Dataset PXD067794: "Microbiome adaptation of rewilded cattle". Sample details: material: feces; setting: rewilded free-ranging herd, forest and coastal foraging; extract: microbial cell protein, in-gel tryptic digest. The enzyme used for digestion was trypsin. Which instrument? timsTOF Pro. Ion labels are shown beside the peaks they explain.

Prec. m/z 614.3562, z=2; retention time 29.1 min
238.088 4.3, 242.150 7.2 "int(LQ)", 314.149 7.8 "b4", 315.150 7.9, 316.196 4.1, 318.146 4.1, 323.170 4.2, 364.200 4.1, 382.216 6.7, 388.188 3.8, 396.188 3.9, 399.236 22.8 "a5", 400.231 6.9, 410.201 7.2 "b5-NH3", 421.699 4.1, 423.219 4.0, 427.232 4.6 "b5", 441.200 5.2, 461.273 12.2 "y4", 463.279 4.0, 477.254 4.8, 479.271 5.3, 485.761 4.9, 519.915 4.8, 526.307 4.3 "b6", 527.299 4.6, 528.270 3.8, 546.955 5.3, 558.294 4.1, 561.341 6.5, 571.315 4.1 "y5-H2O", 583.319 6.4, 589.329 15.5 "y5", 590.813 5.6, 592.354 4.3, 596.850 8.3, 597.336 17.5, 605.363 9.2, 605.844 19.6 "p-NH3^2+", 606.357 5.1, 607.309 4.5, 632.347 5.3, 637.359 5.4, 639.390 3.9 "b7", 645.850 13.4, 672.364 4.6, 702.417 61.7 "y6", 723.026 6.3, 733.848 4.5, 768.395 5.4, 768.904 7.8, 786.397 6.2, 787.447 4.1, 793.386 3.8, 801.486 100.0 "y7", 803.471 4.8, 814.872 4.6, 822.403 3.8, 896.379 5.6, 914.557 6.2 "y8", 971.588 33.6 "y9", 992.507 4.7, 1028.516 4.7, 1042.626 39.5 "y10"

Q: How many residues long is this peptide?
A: Peptide length = 12 residues.

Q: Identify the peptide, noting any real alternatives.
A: GQAGIVLQNTVK (prob. 99%)

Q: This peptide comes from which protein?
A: Bcl-2-like protein 15 (BCL2L15, Q0II48), residues 81 to 92.

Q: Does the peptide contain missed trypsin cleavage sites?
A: No missed cleavages.

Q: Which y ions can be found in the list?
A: y4, y5, y6, y7, y8, y9 and y10.

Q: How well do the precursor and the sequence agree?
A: By calculation the m/z is 614.3564, which means an error of -0.4 ppm.